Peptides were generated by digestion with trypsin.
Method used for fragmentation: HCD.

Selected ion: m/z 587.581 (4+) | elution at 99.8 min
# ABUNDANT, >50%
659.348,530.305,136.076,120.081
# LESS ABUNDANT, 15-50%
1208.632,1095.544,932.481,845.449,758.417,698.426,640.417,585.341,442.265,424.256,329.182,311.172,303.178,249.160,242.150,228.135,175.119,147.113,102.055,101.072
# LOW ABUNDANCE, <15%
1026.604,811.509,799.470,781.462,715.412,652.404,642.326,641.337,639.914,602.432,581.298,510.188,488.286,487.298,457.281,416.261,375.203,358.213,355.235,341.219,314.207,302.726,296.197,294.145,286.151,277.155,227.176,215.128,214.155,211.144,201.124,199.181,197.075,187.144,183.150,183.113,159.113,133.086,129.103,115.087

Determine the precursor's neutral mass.
Applying (m/z − 1.00728) × 4 yields 2346.295 Da.

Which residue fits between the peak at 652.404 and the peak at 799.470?
Gap of 147.066 observed, consistent with residue mass 147.068 for phenylalanine (F).

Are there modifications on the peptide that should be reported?
Negative.

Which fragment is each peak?
175.119: y1 +R; 303.178: y2 +Q; 416.261: y3 +I; 530.305: y4 +N; 659.348: y5 +E; 758.417: y6 +V; 845.449: y7 +S; 932.481: y8 +S; 1095.544: y9 +Y; 1208.632: y10 +L; 228.135: b2 +LN; 329.182: b3 +T; 442.265: b4 +I; 652.404: b6 +PL; 799.470: b7 +F; 1026.604: b9 +VQ; 286.151: y2-NH3; 641.337: y5-H2O; 642.326: y5-NH3; 311.172: b3-H2O; 424.256: b4-H2O; 781.462: b7-H2O; 183.150: internal IP-CO; 199.181: internal LL-CO; 211.144: internal IP; 214.155: internal QL-CO; 227.176: internal LL; 242.150: internal QL; 249.160: internal LY-CO; 277.155: internal LY; 341.219: internal VQL; 355.235: internal QLL; 358.213: internal PLF; 375.203: internal FVQ; 457.281: internal PLFV; 488.286: internal LFVQ; 585.341: internal PLFVQ; 698.426: internal PLFVQL; 101.072: immonium Q; 102.055: immonium E; 120.081: immonium F; 136.076: immonium Y

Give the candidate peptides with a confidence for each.
LNTIPLFVQLLYSSVENIQR (prob. 0.99)